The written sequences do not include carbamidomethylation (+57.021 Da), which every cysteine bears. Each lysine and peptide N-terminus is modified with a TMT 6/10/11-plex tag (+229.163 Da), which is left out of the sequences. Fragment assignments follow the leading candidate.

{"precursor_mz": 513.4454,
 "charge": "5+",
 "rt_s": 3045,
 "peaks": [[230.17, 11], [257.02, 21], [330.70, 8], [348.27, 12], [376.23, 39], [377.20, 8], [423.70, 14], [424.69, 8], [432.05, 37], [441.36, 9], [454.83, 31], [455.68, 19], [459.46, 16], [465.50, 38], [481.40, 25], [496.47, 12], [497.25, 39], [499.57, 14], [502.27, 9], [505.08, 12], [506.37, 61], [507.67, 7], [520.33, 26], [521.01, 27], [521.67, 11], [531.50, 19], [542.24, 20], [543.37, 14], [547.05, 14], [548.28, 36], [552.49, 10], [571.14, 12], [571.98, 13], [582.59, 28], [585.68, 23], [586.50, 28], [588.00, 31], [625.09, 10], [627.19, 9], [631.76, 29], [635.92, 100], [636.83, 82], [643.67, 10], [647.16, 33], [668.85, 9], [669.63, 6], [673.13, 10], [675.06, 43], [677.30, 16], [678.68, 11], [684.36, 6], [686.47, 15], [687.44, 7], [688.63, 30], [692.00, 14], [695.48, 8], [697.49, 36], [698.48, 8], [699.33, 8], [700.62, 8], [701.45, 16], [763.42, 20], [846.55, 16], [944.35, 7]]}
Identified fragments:
376.23  y1
454.83  y5(2+)
520.33  y6(2+)
700.62  y9(2+)
675.06  y14(3+)
542.24  b3
481.40  b6(2+)
582.59  b8(2+)
647.16  b9(2+)
697.49  b10(2+)
944.35  b6-NH3
377.20  y1 M+1
Likeliest peptide: PSQMEHAMETMMFTFHK with a sodium ion in place of a proton (+21.982 Da) (unlocalised)
Confidence in the match: highly likely, 90%
Next best: nothing close
Protein match: Protein S100-A10 (S100A10, P60903) | Protein positions: 2-18 | Precursor neutral mass: 2562.191 Da

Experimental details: The sample was prepared from Homo sapiens. Sample conditions: material: cell line lysate. Peptides were produced with trypsin as the protease. Acquisition details: instrument Orbitrap Fusion, fragmentation CID. Fragment tolerance: 0.5 m/z.